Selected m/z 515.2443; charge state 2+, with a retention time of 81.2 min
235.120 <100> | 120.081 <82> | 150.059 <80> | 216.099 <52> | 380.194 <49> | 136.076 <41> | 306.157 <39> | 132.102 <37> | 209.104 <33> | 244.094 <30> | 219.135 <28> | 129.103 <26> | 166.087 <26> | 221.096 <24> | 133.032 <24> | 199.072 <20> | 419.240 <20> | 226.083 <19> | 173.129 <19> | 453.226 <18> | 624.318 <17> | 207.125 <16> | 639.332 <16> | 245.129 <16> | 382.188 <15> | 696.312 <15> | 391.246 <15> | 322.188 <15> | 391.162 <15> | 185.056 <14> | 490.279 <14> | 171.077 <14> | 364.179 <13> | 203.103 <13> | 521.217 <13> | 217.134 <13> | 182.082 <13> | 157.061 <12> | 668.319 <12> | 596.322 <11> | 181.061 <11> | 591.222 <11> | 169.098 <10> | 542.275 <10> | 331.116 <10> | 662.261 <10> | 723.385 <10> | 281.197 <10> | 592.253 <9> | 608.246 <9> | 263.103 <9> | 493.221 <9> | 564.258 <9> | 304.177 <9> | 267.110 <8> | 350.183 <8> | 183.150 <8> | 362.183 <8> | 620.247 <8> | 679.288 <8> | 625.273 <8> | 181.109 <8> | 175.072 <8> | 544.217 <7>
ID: NEFPHAIAM
ID confidence: 99%
PTMs: none
Chemical formula: C46H68N12O13S
Monoisotopic mass: 1028.4750 Da
Mass error: -0.9 ppm
Cleavages seen: 7 of 8
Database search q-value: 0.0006
Protein match: Dedicator of cytokinesis protein 4 (DOCK4, Q8N1I0)
Residues: 1354-1362
Observed mass: 1028.474 Da
Order not fixed by the main ion series: N1-E2
Assignments:
- Imm-F, 120.081
- y1, 150.059
- a2, 216.099
- int. PHA, 306.157
- b2, 244.094
- y2, 221.096
- int. PHAI, 419.240
- b2-H2O, 226.083
- int. FPHA, 453.226
- y6, 639.332
- int. FPH, 382.188
- b6, 696.312
- int. HAI, 322.188
- b3, 391.162
- int. PHAIA, 490.279
- a6, 668.319
- y5, 542.275
- b5-NH3, 608.246
- b6-NH3, 679.288
- b5, 625.273

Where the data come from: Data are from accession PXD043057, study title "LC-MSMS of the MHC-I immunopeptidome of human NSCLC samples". Sample: Homo sapiens. Conditions of this sample: material: lung tumor tissue; clinical group: non-small cell lung carcinoma; extract: MHC class I immunoprecipitation (W6/32), eluted peptides. Digestion enzyme: none used. The instrument used was orbitrap.